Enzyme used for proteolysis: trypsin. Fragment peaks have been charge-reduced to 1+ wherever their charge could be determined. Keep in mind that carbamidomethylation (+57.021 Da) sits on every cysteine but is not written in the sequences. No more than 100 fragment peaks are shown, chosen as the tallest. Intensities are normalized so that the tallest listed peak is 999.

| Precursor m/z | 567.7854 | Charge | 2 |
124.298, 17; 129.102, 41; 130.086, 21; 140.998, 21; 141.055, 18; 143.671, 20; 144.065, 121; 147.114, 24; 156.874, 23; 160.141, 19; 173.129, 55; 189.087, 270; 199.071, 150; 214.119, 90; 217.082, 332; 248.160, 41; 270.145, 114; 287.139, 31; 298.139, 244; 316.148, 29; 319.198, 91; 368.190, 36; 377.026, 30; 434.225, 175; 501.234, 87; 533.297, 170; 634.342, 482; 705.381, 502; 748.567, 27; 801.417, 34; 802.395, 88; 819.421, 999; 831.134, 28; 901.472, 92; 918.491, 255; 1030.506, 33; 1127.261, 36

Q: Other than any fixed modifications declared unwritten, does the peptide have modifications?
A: No, none.

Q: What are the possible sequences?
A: DTVNATVDATK (99%)

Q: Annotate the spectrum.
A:
* 129.102 = y1-H2O
* 130.086 = y1-NH3
* 147.114 = y1
* 189.087 = a2
* 199.071 = b2-H2O
* 214.119 = VN internal
* 217.082 = b2
* 248.160 = y2
* 298.139 = b3-H2O
* 316.148 = b3
* 319.198 = y3
* 434.225 = y4
* 501.234 = b5
* 533.297 = y5
* 634.342 = y6
* 705.381 = y7
* 801.417 = y8-H2O
* 802.395 = y8-NH3
* 819.421 = y8
* 901.472 = y9-NH3
* 918.491 = y9

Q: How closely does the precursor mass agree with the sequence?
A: Theoretical m/z = 567.7855, thus error = -0.2 ppm.

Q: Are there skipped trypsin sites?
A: Count: 0.